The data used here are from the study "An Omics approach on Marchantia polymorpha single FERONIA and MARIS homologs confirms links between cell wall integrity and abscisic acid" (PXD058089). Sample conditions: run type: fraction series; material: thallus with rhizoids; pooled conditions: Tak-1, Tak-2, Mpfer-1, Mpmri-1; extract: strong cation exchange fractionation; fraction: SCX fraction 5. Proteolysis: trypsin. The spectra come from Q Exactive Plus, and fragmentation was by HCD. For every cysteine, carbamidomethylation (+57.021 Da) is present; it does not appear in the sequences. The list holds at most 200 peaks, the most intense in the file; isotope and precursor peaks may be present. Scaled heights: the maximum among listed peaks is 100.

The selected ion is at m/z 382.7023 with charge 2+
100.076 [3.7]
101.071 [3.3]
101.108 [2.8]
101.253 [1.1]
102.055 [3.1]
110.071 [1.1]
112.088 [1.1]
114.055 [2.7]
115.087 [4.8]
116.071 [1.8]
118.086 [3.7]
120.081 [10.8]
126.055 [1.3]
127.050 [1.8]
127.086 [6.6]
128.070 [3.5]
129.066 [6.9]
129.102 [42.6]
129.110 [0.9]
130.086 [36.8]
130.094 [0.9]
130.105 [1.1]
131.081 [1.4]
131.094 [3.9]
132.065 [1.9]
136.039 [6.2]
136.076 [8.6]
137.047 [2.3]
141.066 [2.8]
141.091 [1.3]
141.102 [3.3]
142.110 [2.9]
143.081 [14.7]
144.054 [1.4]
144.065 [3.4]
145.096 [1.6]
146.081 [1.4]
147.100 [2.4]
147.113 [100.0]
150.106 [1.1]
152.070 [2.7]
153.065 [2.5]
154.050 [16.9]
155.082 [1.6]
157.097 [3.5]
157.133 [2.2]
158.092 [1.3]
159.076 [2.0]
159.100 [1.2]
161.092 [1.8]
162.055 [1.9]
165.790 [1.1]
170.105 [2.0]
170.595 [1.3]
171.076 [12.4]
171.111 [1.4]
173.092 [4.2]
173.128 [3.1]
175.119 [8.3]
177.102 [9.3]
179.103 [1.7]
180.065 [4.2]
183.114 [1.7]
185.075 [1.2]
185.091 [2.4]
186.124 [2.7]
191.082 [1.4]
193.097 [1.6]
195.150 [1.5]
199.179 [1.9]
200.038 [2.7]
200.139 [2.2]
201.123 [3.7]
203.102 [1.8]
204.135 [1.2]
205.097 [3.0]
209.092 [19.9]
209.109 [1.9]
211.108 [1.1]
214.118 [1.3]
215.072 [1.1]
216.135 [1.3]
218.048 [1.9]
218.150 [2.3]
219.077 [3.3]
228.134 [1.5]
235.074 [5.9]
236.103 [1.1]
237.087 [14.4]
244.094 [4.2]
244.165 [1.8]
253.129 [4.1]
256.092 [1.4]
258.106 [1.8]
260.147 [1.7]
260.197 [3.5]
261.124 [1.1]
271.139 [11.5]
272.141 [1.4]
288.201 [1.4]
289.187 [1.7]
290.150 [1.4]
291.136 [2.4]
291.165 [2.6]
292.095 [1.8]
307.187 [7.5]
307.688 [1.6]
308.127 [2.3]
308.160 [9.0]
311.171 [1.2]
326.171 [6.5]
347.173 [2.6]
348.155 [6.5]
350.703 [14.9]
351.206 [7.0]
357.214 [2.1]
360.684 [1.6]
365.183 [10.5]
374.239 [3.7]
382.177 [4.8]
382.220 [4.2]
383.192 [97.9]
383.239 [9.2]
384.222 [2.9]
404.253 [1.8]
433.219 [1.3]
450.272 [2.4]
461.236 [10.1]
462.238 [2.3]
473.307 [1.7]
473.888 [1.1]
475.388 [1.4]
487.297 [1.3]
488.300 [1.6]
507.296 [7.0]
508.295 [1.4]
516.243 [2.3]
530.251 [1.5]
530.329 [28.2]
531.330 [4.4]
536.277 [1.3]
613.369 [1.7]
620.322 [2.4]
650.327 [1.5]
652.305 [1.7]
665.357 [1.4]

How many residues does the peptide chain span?
Its length is 7 residues.

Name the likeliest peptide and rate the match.
1. SM[+15.9949]GVNLK, probability 98%

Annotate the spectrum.
imm K 101.11, y(1)-H2O 129.10, y(1)-NH3 130.09, y(1) 147.11, b(2)-CH4SO 171.08, b(2) 235.07, y(2) 260.20, internal GVN 271.14, internal GVN iso1 272.14, b(3) 292.10, p-CH4SO++ 350.70, p-CH4SO++ iso1 351.21, y(3)-NH3 357.21, y(3) 374.24, internal GVNL 384.22, y(4) 473.31, y(5) 530.33, y(5) iso1 531.33, y(6)-CH4SO 613.37